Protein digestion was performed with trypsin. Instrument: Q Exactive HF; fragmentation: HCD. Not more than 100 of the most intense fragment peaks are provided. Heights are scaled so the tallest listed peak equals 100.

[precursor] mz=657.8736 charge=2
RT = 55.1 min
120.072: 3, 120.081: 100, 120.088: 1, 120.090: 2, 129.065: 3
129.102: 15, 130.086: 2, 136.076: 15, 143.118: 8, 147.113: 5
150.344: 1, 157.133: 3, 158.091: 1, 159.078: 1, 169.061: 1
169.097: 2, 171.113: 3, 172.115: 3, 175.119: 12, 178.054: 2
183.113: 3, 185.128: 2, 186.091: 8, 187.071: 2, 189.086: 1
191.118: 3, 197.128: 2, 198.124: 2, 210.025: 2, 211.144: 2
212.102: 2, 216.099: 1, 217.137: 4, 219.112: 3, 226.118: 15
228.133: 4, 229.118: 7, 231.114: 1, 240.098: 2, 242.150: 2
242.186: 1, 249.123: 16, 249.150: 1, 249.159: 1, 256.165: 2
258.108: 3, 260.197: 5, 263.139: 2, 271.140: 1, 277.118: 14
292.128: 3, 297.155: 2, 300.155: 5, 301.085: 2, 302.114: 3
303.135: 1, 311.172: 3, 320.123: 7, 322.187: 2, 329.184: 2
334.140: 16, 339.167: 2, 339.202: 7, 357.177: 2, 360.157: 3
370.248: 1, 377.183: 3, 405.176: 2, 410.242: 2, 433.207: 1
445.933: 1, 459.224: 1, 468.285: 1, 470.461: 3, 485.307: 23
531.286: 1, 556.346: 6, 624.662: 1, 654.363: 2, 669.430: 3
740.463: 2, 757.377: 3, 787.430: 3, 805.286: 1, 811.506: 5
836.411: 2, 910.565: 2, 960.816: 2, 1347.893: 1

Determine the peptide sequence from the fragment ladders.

Precursor m/z 657.8736 at 2+ works out to 1313.733 Da neutral mass.

From a start of water plus a proton (19.018), the y ions read from the C-terminal end:
y1 147.113: +128.095 = K
y2 260.197: +113.084 = L/I
y4 485.307: +225.110 = possibly P + Q
y5 556.346: +71.039 = A
y6 669.430: +113.084 = L/I
y7 740.463: +71.033 = A
y8 811.506: +71.043 = A
y9 910.565: +99.059 = V
Mass difference, last y ion to MH+: 404.17 = a gap, left open

b ions, from the N-terminus, starting at a proton (1.007):
b2 277.118: +276.111 = possibly E + F
b3 334.140: +57.022 = G
b4 405.176: +71.036 = A

That gives <276.111>GAVAALA<225.110>LK; these steps do not settle the rest. Mass does not tell L from I, so L stands for either.

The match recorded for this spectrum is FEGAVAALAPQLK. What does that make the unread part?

276.111 Da is FE, whose residues add up to 276.111.
225.110 Da is PQ, whose residues add up to 225.111.
Total: 1313.734 Da calculated, 1313.733 Da from the precursor.

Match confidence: 99%
Peaks accounted for:
mz,ion
147.113,y1 +K
260.197,y2 +L
485.307,y4 +PQ
556.346,y5 +A
669.430,y6 +L
740.463,y7 +A
811.506,y8 +A
910.565,y9 +V
277.118,b2 +FE
334.140,b3 +G
405.176,b4 +A
129.102,y1-H2O
130.086,y1-NH3
242.186,y2-H2O
468.285,y4-NH3
249.123,a2
377.183,a4
129.065,int(GA)
143.118,int(AV-CO)
157.133,int(AL-CO)
159.078,int(EG-CO)
169.061,int(EG-H2O)
169.097,int(AP)
171.113,int(AV)
185.128,int(AL)
187.071,int(EG)
198.124,int(PQ-CO)
226.118,int(PQ)
228.133,int(GAV)
240.098,int(EGA-H2O)
242.150,int(QL)
256.165,int(AAL)
258.108,int(EGA)
297.155,int(APQ)
339.202,int(PQL)
357.177,int(EGAV)
410.242,int(LAPQ)
120.081,immonium F